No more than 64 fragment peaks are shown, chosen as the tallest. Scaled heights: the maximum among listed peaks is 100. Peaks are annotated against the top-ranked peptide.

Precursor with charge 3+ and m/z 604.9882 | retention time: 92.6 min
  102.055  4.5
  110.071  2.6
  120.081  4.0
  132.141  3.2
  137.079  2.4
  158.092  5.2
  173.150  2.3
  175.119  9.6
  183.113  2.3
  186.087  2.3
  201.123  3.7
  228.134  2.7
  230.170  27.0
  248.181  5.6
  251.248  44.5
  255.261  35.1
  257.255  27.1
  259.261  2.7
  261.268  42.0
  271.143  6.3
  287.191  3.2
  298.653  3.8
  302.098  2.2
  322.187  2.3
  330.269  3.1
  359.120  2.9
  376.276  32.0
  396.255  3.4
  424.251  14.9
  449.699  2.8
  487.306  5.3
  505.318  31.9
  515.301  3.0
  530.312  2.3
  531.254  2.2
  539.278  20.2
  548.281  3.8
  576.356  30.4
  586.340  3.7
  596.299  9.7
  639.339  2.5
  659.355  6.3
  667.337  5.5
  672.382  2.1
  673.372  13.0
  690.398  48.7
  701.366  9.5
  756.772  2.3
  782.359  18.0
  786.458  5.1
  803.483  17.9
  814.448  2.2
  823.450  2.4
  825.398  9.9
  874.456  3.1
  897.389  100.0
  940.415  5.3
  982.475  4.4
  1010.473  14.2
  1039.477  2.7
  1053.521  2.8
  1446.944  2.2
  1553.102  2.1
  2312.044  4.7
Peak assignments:
| m/z | ion |
|---|---|
| 376.276 | y1 +K(tmt) |
| 505.318 | y2 +E |
| 576.356 | y3 +A |
| 690.398 | y4 +N |
| 803.483 | y5 +L |
| 287.191 | b1 +(tmt)-G |
| 424.251 | b2 +H |
| 539.278 | b3 +D |
| 596.299 | b4 +G |
| 298.653 | b4(2+) |
| 667.337 | b5 +A |
| 782.359 | b6 +D |
| 897.389 | b7 +D |
| 1010.473 | b8 +L |
| 487.306 | y2-H2O |
| 672.382 | y4-H2O |
| 673.372 | y4-NH3 |
| 786.458 | y5-NH3 |
| 396.255 | a2 |
| 639.339 | a5 |
| 982.475 | a8 |
| 158.092 | internal NA-CO |
| 186.087 | internal NA |
| 228.134 | internal LN |
| 302.098 | internal ADD |
| 359.120 | internal DGAD |
| 102.055 | E immonium |
| 110.071 | H immonium |
| 230.170 | intact tag |
Proposed peptide: (tmt)-GHDGADDLLNAEK(tmt)
Probability: 0.99
PTMs: a TMT 6/10/11-plex tag on the N-terminus and a TMT 6/10/11-plex tag on K13; Elemental formula: C71[13C]8H127N19[15N]2O27; Calculated mass: 1811.9419 Da; Mass error: +0.5 ppm; Taxon: Mytilus galloprovincialis; Order taken from the database: none

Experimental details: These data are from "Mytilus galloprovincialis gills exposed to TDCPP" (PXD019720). Origin (species): Mytilus galloprovincialis. Conditions of this sample: run type: fraction series; material: gills; mixed conditions: control, solvent control (acetone) and TDCPP 10 µg/L at 7 and 28 days; extract: high pH reversed-phase peptide fraction; fraction: fraction 1. The proteins underwent trypsin digestion. The mass spectrometer was LTQ Orbitrap Elite.